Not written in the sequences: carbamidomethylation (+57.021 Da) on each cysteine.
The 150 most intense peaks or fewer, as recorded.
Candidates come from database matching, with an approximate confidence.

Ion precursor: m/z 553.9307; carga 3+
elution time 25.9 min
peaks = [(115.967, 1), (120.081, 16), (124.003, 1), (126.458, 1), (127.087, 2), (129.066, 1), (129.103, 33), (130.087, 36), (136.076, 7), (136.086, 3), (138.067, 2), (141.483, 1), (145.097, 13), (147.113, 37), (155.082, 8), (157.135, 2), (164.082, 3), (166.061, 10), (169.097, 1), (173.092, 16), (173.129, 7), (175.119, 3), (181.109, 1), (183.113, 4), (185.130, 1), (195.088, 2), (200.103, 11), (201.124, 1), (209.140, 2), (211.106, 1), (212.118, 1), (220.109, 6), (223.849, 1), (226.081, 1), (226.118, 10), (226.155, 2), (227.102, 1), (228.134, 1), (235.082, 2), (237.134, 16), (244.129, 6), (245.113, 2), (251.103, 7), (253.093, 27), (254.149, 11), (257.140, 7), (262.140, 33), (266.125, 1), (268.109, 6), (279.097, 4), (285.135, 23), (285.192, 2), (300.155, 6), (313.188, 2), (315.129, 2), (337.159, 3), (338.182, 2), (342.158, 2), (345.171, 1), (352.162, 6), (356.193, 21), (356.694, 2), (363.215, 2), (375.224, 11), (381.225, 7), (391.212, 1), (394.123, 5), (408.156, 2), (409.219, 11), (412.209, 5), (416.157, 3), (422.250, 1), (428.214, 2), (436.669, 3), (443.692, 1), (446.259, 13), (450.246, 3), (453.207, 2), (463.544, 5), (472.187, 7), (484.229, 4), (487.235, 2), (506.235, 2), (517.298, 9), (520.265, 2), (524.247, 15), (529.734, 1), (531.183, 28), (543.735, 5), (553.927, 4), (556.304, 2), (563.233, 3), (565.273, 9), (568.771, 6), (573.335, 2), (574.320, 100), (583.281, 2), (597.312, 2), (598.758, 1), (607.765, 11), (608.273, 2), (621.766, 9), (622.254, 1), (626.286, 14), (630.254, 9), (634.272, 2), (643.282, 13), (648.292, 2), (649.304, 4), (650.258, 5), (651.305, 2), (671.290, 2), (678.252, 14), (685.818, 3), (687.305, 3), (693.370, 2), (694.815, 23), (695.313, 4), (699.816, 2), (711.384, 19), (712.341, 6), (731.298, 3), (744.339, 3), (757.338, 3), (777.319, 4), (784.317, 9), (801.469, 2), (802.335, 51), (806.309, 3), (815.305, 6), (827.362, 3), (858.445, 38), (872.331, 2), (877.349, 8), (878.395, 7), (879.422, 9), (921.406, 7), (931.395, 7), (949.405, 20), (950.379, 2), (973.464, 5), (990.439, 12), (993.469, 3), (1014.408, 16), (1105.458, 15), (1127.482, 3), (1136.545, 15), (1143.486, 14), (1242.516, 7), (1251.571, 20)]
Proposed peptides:
  ATVHDYDFHGAALDK - 99%
Modifications: none
Molecular formula: C74H106N20O24
Theoretical neutral mass: 1658.7689 Da
Backbone bonds with an ion: 13 of 14
Protein's organism: Sordaria macrospora
Measured neutral mass: 1658.770 Da
Residues whose order the peaks leave open: A1-T2
Identified fragments:
- 574.32: y_6
- 802.34: b_7
- 858.45: y_8
- 147.11: y_1
- 130.09: y_1-NH3
- 262.14: y_2
- 129.10: y_1-H2O
- 531.18: internal HDYD
- 253.09: internal HD
- 285.14: internal FH
- 694.82: y_12 2+
- 356.19: y_7 2+
- 949.41: b_8
- 1251.57: y_11
- 711.38: y_7
- 120.08: immonium F
- 173.09: b_2
- 237.13: internal VH
- 524.25: b_5
- 1136.55: y_10
- 626.29: y_11 2+
- 1143.49: b_10
- 145.10: a_2
- 643.28: b_12 2+
- 446.26: y_4
- 607.77: b_11 2+
- 375.22: y_3
- 409.22: b_4
- 254.15: b_3-H2O
- 200.10: internal GAA
- 517.30: y_5
- 155.08: b_2-H2O
- 921.41: a_8
- 931.40: b_8-H2O
- 251.10: internal DY-CO
- 381.23: a_4
- 257.14: internal FH-CO
- 136.08: immonium Y
- 173.13: internal TV-CO
- 568.77: y_10 2+
- 352.16: internal VHD
- 244.13: y_2-H2O
- 300.16: internal ALD
- 543.74: b_9 2+
- 463.54: y_12 3+
- 394.12: internal DYD
- 973.46: y_9
- 553.93: parent 3+
- 695.31: y_12 2+ isotope
- 279.10: internal DY
- 183.11: internal TV-H2O
- 416.16: internal HDY
- 687.31: b_6
- 757.34: b_14 2+
- 337.16: internal HGAA
- 506.24: b_5-H2O
- 487.24: y_9 2+
- 245.11: y_2-NH3
- 209.14: internal VH-CO
- 313.19: internal GAAL
- 338.18: internal TVH
- 556.30: y_6-H2O
- 693.37: y_7-H2O
- 342.16: internal FHG
- 453.21: internal TVHD
- 157.14: internal AL-CO
- 195.09: internal HG
- 634.27: b_12-H2O 2+
- 356.69: y_7 2+ isotope
- 598.76: b_11-H2O 2+
- 201.12: internal TV
- 391.21: b_4-H2O
- 266.13: internal HGA
- 185.13: internal AL
- 129.07: internal GA

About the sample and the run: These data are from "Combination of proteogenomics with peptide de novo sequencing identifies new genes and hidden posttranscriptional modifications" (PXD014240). The analysed material came from Sordaria macrospora. Experimental condition: strain: R19027 (wild type); genotype: wild type; genome: PRJNA391581; material: mycelium; time: 7 days; medium: BMM liquid medium; method: trypsin digestion, pH 8. Enzyme: trypsin.